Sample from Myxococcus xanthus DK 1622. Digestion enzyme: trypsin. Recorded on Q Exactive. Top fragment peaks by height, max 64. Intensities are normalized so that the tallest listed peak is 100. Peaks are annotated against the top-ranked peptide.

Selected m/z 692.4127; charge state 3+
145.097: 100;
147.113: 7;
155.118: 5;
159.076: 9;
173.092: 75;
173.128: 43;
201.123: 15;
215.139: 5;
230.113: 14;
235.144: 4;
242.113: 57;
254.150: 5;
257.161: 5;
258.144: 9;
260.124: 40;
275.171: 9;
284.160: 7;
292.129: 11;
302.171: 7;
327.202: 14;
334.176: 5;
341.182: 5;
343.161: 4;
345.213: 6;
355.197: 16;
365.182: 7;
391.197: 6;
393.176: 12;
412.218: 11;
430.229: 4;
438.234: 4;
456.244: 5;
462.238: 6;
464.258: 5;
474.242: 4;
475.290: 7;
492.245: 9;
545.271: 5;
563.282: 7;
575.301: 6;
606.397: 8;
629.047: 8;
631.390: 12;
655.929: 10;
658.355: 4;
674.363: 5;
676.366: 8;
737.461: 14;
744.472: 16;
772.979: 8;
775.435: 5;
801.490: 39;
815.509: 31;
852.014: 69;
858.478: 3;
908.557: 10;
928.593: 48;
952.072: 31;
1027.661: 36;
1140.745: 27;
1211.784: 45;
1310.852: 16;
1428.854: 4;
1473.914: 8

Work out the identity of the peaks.
ion	m/z
a2	145.097
y1	147.113
int(AS)	159.076
b2	173.092
int(SI-28)	173.128
int(SI)	201.123
int(IT)	215.139
int(TGA)	230.113
b3-18	242.113
y2-18	257.161
y2-17	258.144
b3	260.124
y2	275.171
int(SIT-18)	284.160
int(GAY)	292.129
int(SIT)	302.171
int(AYV)	334.176
b4-18	355.197
int(GAYV)	391.197
int(TGAY)	393.176
b5-18	456.244
y4	475.290
y11^2	606.397
y5	631.390
y12^2	655.929
y13^2	737.461
y6	744.472
y14^2	772.979
y15^2	801.490
y7	815.509
y16^2	852.014
y17^2	908.557
y8	928.593
y18^2	952.072
y9	1027.661
y10	1140.745
y11	1211.784
y12	1310.852
y13	1473.914

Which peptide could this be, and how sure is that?
TASITGAYVALVLALRSLQK
Confidence in the match: almost certain
Other contenders: none close